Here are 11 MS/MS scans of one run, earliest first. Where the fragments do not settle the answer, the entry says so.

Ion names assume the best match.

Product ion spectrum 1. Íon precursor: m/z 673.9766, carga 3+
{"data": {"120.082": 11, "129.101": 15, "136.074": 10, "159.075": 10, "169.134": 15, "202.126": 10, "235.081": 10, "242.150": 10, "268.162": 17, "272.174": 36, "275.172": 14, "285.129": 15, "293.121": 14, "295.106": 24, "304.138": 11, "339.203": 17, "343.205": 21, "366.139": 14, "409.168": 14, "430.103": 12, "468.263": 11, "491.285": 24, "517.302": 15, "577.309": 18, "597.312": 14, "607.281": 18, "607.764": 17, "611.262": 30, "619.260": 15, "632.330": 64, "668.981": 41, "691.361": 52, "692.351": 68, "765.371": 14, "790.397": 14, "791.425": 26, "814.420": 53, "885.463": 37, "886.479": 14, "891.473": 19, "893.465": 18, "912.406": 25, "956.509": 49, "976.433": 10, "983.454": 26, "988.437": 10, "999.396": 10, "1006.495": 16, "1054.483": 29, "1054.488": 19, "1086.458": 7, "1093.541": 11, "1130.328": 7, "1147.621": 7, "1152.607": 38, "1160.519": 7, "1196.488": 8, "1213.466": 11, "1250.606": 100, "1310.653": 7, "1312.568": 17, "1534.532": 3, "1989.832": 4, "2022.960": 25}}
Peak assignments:
- immonium F, 120.082
- y2, 272.174
- y3, 343.205
- y5, 577.309
- b6, 632.330
- y6, 691.361
- y8, 891.473
- b11-NH3, 1213.466
- b12-NH3, 1312.568
Peptide: RSSTVTS(+79.97)ESNTVNSFAPR
Probability: 25%
Also possible: RSSTVTSES(+79.97)NTVNSFAPR (25%); RSS(+79.97)TVTSESNTVNSFAPR (15%); RS(+79.97)STVTSESNTVNSFAPR (15%)
Same sequence; the site is what is uncertain.
Observed mass: 2018.908 Da

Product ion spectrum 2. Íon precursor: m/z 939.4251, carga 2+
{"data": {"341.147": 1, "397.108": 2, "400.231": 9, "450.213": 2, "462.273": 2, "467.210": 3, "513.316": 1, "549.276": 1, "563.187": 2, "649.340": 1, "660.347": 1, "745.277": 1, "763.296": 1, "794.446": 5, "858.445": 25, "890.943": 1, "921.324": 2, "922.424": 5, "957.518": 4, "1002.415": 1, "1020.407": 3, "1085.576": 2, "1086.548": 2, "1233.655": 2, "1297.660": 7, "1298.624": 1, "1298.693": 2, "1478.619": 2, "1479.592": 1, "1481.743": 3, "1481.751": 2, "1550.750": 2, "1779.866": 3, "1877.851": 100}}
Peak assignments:
- int. PDQ, 341.147
- b3, 397.108
- y3, 400.231
- y4, 513.316
- b5-H2O, 563.187
- y11 2+, 649.340
- y5, 660.347
- y7-CH4SO, 794.446
- y7, 858.445
- b8, 921.324
- b9-H3PO4, 922.424
- y8, 957.518
- b9, 1020.407
- y9, 1085.576
- y11-CH4SO, 1233.655
- y11, 1297.660
- b13, 1478.619
- y13, 1481.743
- y14-H3PO4, 1550.750
- prec, 1877.851
Peptide: TQS(+79.97)PSPDQVPTM(+15.99)IPQR
Probability: 80%
Also possible: T(+79.97)QSPSPDQVPTM(+15.99)IPQR (20%)
Same sequence; the site is what is uncertain.
Observed mass: 1876.836 Da

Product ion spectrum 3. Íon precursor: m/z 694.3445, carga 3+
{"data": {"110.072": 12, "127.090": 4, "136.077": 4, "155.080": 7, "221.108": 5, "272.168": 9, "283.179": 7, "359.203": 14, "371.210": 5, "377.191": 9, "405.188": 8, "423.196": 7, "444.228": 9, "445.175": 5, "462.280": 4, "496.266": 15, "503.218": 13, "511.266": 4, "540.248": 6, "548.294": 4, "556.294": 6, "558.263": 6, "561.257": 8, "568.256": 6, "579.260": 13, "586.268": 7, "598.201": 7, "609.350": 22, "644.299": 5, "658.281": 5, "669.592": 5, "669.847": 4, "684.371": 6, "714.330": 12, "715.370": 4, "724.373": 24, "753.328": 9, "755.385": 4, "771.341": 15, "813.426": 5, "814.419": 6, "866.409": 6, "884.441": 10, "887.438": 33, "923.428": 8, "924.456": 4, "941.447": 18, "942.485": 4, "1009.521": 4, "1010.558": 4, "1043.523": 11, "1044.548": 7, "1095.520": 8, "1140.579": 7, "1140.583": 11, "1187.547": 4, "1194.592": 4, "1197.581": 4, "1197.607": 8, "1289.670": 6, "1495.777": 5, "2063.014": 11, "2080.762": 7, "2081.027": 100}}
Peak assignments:
- immonium H, 110.072
- immonium Y, 136.077
- int. GP, 155.080
- y2, 272.168
- y3, 359.203
- b4-H2O, 405.188
- b4, 423.196
- y7 2+, 444.228
- y4, 496.266
- a5, 558.263
- b5-H2O, 568.256
- b5, 586.268
- y5, 609.350
- b7, 714.330
- y6, 724.373
- b8-H2O, 753.328
- b8, 771.341
- b9-H2O, 866.409
- b9, 884.441
- y7, 887.438
- b10-H2O, 923.428
- b10, 941.447
- y9, 1043.523
- b12, 1095.520
- y10, 1140.579
- b13, 1194.592
- y11, 1197.607
- y15, 1495.777
- prec, 2081.027
Peptide: EGVHYGAGIGPGVYDIHSPR
Probability: 99%
Matched intensity: 66%
Observed mass: 2080.012 Da
Order not shown by the fragments: E1-H4, G6-A7, P19-R20

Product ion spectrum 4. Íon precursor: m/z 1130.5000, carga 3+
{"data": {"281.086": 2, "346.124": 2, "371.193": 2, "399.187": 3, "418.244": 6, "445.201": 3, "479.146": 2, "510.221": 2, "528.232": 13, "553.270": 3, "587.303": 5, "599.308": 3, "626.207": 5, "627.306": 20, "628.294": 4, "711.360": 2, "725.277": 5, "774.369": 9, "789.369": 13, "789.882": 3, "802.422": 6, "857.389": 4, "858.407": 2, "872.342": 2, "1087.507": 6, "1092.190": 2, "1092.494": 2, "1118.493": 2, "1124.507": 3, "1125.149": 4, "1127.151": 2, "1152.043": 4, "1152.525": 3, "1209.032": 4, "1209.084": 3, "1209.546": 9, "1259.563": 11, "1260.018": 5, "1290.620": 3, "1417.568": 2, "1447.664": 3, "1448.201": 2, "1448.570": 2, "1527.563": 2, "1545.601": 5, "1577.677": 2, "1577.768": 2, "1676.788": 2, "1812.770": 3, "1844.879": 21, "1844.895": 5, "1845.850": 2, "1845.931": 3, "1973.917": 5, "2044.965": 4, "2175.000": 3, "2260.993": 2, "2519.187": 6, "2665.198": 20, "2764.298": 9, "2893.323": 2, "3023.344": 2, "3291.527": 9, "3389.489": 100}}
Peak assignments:
- b2, 281.086
- int. SEE, 346.124
- b4-H3PO4, 399.187
- b4-H2O, 479.146
- b5-H3PO4, 528.232
- y10 2+, 553.270
- y5, 587.303
- b5, 626.207
- b6-H3PO4, 627.306
- b6, 725.277
- b7-H3PO4, 774.369
- y15 2+, 789.369
- y7, 802.422
- b7, 872.342
- y21 2+, 1087.507
- b10-H3PO4, 1118.493
- prec-H2O 3+, 1124.507
- y22 2+, 1152.043
- y23 2+, 1209.032
- y24 2+, 1259.563
- y12, 1290.620
- b13-H2O, 1527.563
- b13, 1545.601
- y16, 1676.788
- b16, 1812.770
- y18, 1844.895
- y19, 1973.917
- y20, 2044.965
- y25, 2665.198
- y26, 2764.298
- y27, 2893.323
- prec, 3389.489
Peptide: S(+79.97)LSEEVFTNEEAEPAVGTENASTDSKPDEVK
Probability: 85%
Also possible: SLS(+79.97)EEVFTNEEAEPAVGTENASTDSKPDEVK (15%)
Same sequence; the site is what is uncertain.
Matched intensity: 70%
Observed mass: 3388.478 Da
Order not shown by the fragments: S1-L2, S3-E4, P14-A15, G17-E19, N20-A21, S22-D24, S25-K26, P27-K31

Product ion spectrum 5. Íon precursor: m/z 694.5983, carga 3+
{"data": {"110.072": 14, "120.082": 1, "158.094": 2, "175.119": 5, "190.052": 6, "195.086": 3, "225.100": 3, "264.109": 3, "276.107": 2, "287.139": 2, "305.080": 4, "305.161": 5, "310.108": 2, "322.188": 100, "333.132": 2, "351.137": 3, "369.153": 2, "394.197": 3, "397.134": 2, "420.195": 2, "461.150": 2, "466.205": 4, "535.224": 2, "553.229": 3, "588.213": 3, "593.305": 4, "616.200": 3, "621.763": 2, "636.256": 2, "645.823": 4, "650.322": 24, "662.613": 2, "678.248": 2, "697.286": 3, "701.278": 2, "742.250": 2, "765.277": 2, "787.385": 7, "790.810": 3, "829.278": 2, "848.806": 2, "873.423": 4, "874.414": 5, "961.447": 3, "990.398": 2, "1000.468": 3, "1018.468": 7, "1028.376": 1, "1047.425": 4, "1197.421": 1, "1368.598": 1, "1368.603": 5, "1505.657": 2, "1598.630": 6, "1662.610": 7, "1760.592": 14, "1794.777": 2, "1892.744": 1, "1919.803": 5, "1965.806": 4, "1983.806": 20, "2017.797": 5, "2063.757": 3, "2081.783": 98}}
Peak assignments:
- immonium H, 110.072
- immonium F, 120.082
- y1-NH3, 158.094
- y1, 175.119
- b1, 190.052
- int. HG, 195.086
- int. SH, 225.100
- b2, 305.080
- y2-NH3, 305.161
- y2, 322.188
- int. SSHG, 369.153
- y7 2+, 394.197
- y5, 593.305
- b5, 616.200
- y6, 650.322
- b7-H3PO4, 742.250
- y7, 787.385
- b8-H3PO4, 829.278
- y8, 874.414
- y9, 961.447
- y10-H2O, 1000.468
- y10, 1018.468
- b12-H3PO4, 1197.421
- y14-H3PO4, 1368.603
- y15-H3PO4, 1505.657
- b17-H3PO4, 1662.610
- b17, 1760.592
- y18-H3PO4, 1794.777
- y18, 1892.744
- prec, 2081.783
Peptide: (+42.01)-M(+15.99)DSSHGS(+79.97)SHGSSHGGVDFR
Probability: 65%
Also possible: (+42.01)-M(+15.99)DSSHGSS(+79.97)HGSSHGGVDFR (30%)
Same sequence; the site is what is uncertain.
Observed mass: 2080.773 Da

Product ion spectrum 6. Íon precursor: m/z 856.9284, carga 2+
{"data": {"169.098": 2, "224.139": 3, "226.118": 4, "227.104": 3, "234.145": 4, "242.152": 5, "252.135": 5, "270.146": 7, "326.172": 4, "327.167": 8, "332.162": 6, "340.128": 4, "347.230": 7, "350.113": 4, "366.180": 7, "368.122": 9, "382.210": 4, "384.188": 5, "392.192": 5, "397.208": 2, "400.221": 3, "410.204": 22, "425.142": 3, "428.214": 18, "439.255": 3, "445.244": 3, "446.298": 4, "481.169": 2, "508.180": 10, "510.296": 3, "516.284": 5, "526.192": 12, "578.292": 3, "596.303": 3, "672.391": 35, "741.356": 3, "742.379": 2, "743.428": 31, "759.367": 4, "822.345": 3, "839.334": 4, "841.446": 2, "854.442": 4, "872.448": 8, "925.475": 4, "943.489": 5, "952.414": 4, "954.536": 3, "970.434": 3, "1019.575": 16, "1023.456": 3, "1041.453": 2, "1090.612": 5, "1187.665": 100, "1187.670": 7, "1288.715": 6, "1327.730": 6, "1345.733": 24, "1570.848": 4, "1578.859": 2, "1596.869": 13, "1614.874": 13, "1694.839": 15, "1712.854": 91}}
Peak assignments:
- int. PA, 169.098
- int. PE, 227.104
- y2, 234.145
- b3-H3PO4, 270.146
- int. PEV, 326.172
- b4-H3PO4, 327.167
- int. PAY, 332.162
- a3, 340.128
- y3, 347.230
- b3-H2O, 350.113
- b3, 368.122
- int. APEV, 397.208
- b4, 425.142
- b5-H3PO4, 428.214
- int. PEVL, 439.255
- int. PAYI, 445.244
- y4, 446.298
- b5-H2O, 508.180
- y9 2+, 510.296
- int. PAYIA, 516.284
- b5, 526.192
- b7-H3PO4, 596.303
- y6, 672.391
- y7, 743.428
- b8-H3PO4, 759.367
- b8-H2O, 839.334
- b9-H3PO4, 872.448
- b10-H3PO4, 943.489
- b9-H2O, 952.414
- b9, 970.434
- y9, 1019.575
- b10-H2O, 1023.456
- b10, 1041.453
- y10, 1090.612
- y11, 1187.665
- y12, 1288.715
- y13-H2O, 1327.730
- y13, 1345.733
- prec, 1712.854
Peptide: S(+79.97)TVGTPAYIAPEVLSK
Probability: 85%
Also possible: ST(+79.97)VGTPAYIAPEVLSK (15%)
Same sequence; the site is what is uncertain.
Matched intensity: 77%
Observed mass: 1711.842 Da
Order not shown by the fragments: S1-V3, Y8-I9, P11-E12, S15-K16

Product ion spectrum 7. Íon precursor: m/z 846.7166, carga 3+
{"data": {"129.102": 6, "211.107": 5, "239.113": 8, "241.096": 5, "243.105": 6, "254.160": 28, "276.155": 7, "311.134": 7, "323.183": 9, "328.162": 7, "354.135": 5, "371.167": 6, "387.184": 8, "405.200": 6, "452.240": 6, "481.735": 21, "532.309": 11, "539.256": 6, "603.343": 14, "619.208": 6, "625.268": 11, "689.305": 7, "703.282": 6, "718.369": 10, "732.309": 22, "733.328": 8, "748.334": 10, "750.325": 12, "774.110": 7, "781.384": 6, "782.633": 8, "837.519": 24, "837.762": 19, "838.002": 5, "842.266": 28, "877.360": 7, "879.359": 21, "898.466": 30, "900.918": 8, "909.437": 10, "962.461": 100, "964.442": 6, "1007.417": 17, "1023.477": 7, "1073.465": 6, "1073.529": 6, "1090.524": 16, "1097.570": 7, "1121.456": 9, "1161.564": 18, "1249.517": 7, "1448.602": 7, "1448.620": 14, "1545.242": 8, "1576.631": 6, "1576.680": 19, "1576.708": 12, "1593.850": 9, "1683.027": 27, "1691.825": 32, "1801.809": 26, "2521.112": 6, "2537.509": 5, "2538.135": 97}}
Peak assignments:
- y1-H2O, 129.102
- b2, 254.160
- b3-H3PO4, 323.183
- int. QQA, 328.162
- int. QNQ, 371.167
- y9 2+, 481.735
- y5, 532.309
- b5-H3PO4, 539.256
- y6, 603.343
- b10 2+, 625.268
- b11 2+, 689.305
- y7, 718.369
- b6-H2O, 732.309
- b6, 750.325
- b7-H3PO4, 781.384
- b7, 879.359
- y9-CH4SO, 898.466
- b8-H3PO4, 909.437
- y9, 962.461
- b8, 1007.417
- b9-H3PO4, 1023.477
- y10, 1090.524
- b9, 1121.456
- y11, 1161.564
- b10, 1249.517
- b12, 1448.620
- b13, 1576.680
- prec, 2538.135
Peptide: RPS(+79.97)ESIEQNQQAQPM(+15.99)DASANLK
Probability: 90%
Also possible: RPSES(+79.97)IEQNQQAQPM(+15.99)DASANLK (10%)
Same sequence; the site is what is uncertain.
Matched intensity: 60%
Observed mass: 2537.128 Da
Order not shown by the fragments: R1-P2, S3-I6, P14-M15, S18-K22

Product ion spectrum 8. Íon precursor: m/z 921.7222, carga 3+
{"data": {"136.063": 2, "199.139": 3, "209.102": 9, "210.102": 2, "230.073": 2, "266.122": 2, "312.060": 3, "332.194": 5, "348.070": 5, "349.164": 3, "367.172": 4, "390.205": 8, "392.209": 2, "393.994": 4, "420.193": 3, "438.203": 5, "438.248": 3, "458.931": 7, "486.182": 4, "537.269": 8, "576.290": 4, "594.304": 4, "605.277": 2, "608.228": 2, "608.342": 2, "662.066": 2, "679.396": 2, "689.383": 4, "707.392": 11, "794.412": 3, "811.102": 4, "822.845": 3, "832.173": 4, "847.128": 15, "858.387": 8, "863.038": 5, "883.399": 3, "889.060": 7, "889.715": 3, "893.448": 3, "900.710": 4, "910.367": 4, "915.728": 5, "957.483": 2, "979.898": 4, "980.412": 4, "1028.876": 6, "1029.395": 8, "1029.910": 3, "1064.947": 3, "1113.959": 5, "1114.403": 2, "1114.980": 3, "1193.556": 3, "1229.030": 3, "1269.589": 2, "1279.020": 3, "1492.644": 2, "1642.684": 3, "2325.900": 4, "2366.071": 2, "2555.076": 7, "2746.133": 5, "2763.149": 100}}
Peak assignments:
- b2, 209.102
- b3, 266.122
- y4, 332.194
- b4-H2O, 349.164
- b4, 367.172
- b5-H2O, 420.193
- b5, 438.203
- b6, 537.269
- b7-H2O, 576.290
- b7, 594.304
- b8-H2O, 689.383
- b8, 707.392
- y9, 858.387
- prec-H3PO4 3+, 889.060
- prec-H2O 3+, 915.728
- y20-H3PO4 2+, 979.898
- y20 2+, 1028.876
- y22-H3PO4 2+, 1064.947
- y22 2+, 1113.959
- y26-H3PO4 2+, 1229.030
- y13-H2O, 1269.589
- b16-H3PO4, 1492.644
- y26, 2555.076
- prec, 2763.149
Peptide: AHGTAVGLPS(+79.97)DADM(+15.99)GNSEVGHNAM(+15.99)GAGK
Probability: 55%
Also possible: AHGTAVGLPSDADM(+15.99)GNS(+79.97)EVGHNAM(+15.99)GAGK (35%)
Same sequence; the site is what is uncertain.
Observed mass: 2762.145 Da

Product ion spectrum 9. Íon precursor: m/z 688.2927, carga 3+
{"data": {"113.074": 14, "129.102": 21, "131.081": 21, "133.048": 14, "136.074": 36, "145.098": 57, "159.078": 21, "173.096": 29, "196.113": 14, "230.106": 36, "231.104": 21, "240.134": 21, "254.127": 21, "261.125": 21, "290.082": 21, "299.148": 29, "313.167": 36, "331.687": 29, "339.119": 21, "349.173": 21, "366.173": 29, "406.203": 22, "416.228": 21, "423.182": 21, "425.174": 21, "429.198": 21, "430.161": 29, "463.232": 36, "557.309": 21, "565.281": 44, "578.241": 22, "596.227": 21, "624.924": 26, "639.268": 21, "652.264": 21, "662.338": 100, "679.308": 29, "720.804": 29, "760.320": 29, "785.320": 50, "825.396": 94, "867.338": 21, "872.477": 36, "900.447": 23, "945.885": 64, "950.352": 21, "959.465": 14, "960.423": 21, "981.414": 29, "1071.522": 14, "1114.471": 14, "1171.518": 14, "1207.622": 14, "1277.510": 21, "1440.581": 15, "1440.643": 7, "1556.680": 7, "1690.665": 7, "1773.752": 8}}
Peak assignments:
- y1-H2O, 129.102
- immonium Y, 136.074
- a2, 145.098
- y2-NH3, 261.125
- y4, 406.203
- y5, 463.232
- y11 2+, 639.268
- y12 2+, 720.804
- y13 2+, 785.320
- y8, 825.396
- y16 2+, 945.885
- b17-NH3 2+, 950.352
- y17 2+, 981.414
- y10, 1114.471
- y11, 1277.510
- y12, 1440.581
Peptide: TAGTYEYYC(+57.02)EPHQGAGMK
Probability: 90%
Matched intensity: 35%
Observed mass: 2061.856 Da
Order not shown by the fragments: G3-Y5, C9-E10, P11-Q13, A15-K18

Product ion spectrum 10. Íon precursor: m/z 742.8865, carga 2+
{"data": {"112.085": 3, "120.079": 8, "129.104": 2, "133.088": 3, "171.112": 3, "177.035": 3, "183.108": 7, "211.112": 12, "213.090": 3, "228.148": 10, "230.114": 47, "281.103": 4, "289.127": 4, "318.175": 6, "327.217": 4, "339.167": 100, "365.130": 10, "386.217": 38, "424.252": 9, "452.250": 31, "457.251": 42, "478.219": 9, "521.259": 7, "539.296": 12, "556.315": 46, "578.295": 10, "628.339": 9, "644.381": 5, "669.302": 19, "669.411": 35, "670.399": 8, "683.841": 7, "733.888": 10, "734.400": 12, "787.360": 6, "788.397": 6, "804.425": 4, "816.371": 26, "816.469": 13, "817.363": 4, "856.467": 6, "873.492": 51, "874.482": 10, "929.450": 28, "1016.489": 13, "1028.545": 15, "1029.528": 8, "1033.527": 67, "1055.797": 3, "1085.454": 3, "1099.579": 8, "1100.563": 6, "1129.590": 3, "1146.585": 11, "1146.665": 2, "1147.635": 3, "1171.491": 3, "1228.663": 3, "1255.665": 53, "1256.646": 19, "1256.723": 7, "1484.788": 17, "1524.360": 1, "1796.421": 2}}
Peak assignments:
- immonium F, 120.079
- int. VA, 171.112
- y2-NH3, 213.090
- int. AR, 228.148
- y2, 230.114
- b3, 339.167
- int. C(+57.02)GF, 365.130
- y3, 386.217
- a4, 424.252
- b4, 452.250
- y4, 457.251
- y5-NH3, 539.296
- y5, 556.315
- b11 2+, 628.339
- b6, 669.302
- y6, 669.411
- prec-H2O 2+, 733.888
- b7, 816.371
- y7, 816.469
- y8-NH3, 856.467
- y8, 873.492
- b8, 929.450
- y9-NH3, 1016.489
- y9, 1033.527
- b10, 1099.579
- y10-NH3, 1129.590
- b11, 1255.665
Peptide: (-17.03)-QVQIC(+57.02)GFLVARPN
Probability: 99%
Matched intensity: 74%
Observed mass: 1483.758 Da
Order not shown by the fragments: Q1-Q3, P12-N13

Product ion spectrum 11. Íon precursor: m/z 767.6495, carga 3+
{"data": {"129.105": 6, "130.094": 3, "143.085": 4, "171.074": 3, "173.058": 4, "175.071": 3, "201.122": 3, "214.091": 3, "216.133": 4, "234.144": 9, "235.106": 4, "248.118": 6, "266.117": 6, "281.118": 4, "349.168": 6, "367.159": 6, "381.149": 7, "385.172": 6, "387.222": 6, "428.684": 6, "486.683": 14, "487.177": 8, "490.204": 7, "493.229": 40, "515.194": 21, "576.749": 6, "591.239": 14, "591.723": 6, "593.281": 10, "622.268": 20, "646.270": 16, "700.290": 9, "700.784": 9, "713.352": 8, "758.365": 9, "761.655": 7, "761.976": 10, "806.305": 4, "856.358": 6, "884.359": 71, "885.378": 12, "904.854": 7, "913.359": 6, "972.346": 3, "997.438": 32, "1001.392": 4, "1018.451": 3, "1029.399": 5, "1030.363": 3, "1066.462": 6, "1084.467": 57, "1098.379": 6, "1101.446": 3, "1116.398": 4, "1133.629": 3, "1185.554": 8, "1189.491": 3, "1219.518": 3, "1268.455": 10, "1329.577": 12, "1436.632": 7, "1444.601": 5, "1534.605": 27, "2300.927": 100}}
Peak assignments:
- int. SL, 201.122
- y2-H2O, 216.133
- y2, 234.144
- b2-H2O, 248.118
- y3, 349.168
- y7 2+, 385.172
- b8 2+, 486.683
- y5, 493.229
- b9 2+, 515.194
- y6, 622.268
- b6-H3PO4, 646.270
- b13-H2O 2+, 700.290
- b13-NH3 2+, 700.784
- prec-H2O 3+, 761.655
- prec-NH3 3+, 761.976
- y8, 884.359
- b16 2+, 904.854
- b8, 972.346
- y9, 997.438
- b10-H3PO4, 1018.451
- y10-H2O, 1066.462
- y10, 1084.467
- b10-H2O, 1098.379
- b10, 1116.398
- y13, 1329.577
- y14, 1444.601
- prec, 2300.927
Peptide: HQHSS(+79.97)SLDGSTSLDFEGSDSK
Probability: 45%
Also possible: HQHSSS(+79.97)LDGSTSLDFEGSDSK (35%); HQHS(+79.97)SSLDGSTSLDFEGSDSK (15%)
Same sequence; the site is what is uncertain.
Observed mass: 2299.927 Da

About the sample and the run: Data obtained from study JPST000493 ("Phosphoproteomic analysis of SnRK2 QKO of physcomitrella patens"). The study looks for phosphoproteins that act downstream of SnRK2 protein kinases in abscisic acid (ABA) signalling in the moss Physcomitrella patens. Phosphoproteomes of a SnRK2 quadruple knockout mutant were measured by label-free LC-MS/MS, presumably alongside wild type. The digest was prepared with trypsin. Acquisition was done on TripleTOF 5600.